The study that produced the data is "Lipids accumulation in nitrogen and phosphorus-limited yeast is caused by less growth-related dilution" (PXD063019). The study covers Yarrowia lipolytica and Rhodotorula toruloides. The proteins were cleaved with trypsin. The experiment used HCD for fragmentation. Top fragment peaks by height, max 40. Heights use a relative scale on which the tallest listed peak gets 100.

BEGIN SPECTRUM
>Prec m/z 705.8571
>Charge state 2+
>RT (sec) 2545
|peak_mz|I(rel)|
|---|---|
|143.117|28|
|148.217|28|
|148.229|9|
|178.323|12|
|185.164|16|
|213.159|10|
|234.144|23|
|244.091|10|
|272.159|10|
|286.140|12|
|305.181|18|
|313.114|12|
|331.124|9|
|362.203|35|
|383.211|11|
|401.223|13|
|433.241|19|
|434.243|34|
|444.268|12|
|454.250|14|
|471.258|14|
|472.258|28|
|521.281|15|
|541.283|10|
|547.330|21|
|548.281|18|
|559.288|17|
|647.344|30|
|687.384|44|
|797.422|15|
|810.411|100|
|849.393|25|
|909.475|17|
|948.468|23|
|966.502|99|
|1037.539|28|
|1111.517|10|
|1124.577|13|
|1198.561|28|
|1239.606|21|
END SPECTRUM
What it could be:
* VLSYVDSGVSEGAK | fairly high, 90%
Modifications: none
Precursor mass error: -3.0 ppm
Cleavages seen: 5 of 13
Order not fixed by the main ion series: V1-L2, D6-S7, G8-K14
Assignments:
a2 185.164
b2 213.159
y7 647.344
y9 849.393
y10 948.468
y11 1111.517
y12 1198.561
Further peaks fit a co-eluting peptide: GIDSAGVYVNASTR/2 at m/z 705.35, with b3 286.140, y5 548.281, y7 810.411, y8 909.475, y9 966.502, y10 1037.539, y11 1124.577